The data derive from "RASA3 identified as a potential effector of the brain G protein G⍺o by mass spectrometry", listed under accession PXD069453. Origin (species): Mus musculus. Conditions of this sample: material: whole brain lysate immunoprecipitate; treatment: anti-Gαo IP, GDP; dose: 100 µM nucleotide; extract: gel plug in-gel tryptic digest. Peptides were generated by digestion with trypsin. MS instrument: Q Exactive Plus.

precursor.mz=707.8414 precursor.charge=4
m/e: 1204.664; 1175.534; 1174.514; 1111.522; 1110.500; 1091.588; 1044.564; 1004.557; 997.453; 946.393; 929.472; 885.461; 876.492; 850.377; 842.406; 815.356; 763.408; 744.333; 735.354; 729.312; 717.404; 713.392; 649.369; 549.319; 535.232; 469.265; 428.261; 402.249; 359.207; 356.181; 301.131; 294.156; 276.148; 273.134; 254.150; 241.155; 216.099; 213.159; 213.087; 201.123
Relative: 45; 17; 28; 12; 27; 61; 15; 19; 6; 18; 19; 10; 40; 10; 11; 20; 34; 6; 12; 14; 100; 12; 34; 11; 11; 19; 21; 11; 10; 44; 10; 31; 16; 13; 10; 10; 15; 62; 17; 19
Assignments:
402.249 → y4
549.319 → y5 +F
717.404 → y7 +PA
359.207 → y7^2+
929.472 → y9 +PD
356.181 → y10^3+ +H
294.156 → b3 +GVH
276.148 → b3-18
Interpretation: GVHYWELTIDRYDNHPDPAFGVAR, 0.90
PTMs: none
Elemental formula: C129H182N36O37
Bond coverage: 6 of 23
From protein: E3 ubiquitin-protein ligase TRIM9 (Trim9, Q8C7M3)
Protein positions: 673-696